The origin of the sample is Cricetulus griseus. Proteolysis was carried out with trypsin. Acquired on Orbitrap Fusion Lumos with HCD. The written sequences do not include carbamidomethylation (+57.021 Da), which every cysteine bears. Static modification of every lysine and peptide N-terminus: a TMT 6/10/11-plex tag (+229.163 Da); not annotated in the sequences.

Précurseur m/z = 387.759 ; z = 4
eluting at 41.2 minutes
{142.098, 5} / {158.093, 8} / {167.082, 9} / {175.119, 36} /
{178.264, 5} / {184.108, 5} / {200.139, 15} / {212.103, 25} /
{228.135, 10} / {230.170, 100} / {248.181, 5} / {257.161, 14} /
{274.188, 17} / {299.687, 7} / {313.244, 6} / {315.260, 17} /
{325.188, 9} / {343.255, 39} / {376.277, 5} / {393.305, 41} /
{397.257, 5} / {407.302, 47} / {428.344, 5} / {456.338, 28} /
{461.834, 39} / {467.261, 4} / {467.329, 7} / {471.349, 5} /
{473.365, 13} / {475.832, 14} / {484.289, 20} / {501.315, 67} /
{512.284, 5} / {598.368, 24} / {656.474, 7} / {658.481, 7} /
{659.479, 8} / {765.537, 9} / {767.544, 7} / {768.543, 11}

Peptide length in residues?
Residue count: 9.

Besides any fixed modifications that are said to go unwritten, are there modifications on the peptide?
Nope.

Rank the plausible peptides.
LLKHPNIVR
Estimated probability: 99%

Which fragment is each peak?
ion	m/z
y1 +R	175.119
y2 +V	274.188
y4 +NI	501.315
y5 +P	598.368
y5^2+	299.687
b1 +L	343.255
b2 +L	456.338
b3^2+ +K	407.302
b4^2+ +H	475.832
y1-17	158.093
y2-17	257.161
y4-17	484.289
a1	315.260
a2	428.344
int. PN-28	184.108
int. NI-28	200.139
int. PN	212.103
int. NI	228.135
int. PNI	325.188
int. LK	471.349
intact tag	230.170

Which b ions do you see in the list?
b1, b2, b3 and b4.

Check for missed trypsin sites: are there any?
Count: 1. Location: after K3.

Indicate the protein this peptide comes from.
calcium/calmodulin-dependent protein kinase (Camk2g, A0A9J7J5Z8), residues 67 to 75 (not unique: other genes encoding it, 3).